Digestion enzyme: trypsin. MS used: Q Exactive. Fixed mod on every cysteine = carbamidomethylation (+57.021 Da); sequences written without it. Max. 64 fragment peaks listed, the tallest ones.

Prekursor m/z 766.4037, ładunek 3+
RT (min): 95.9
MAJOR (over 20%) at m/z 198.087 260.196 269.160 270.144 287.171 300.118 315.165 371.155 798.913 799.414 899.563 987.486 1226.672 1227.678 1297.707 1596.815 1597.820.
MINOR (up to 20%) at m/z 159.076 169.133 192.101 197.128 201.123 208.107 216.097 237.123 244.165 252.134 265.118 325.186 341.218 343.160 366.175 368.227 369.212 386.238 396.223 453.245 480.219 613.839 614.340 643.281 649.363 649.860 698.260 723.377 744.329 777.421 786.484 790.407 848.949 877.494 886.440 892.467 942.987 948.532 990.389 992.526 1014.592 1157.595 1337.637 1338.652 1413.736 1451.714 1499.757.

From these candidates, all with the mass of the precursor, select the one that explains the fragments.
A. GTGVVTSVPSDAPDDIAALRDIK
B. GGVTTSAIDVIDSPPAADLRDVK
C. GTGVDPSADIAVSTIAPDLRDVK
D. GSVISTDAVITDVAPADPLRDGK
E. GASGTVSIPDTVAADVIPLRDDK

A. A count of matched b and y ions gives 14 for A, 1 for B, 3 for C, 0 for D and 1 for E.

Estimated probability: 0.99
Peak assignments: [(159.076, "b2"), (198.087, "b3-H2O"), (216.097, "b3"), (260.196, "y2"), (287.171, "a4"), (300.118, "internal-PSD"), (315.165, "b4"), (371.155, "internal-PSDA"), (396.223, "b5-H2O"), (613.839, "y11 2+"), (614.340, "y11 2+ isotope"), (649.363, "y12 2+"), (649.860, "y12 2+ isotope"), (786.484, "y7"), (790.407, "y15-NH3 2+"), (798.913, "y15 2+"), (899.563, "y8"), (1014.592, "y9"), (1226.672, "y11"), (1227.678, "y11 isotope"), (1297.707, "y12"), (1499.757, "y14"), (1596.815, "y15"), (1597.820, "y15 isotope")]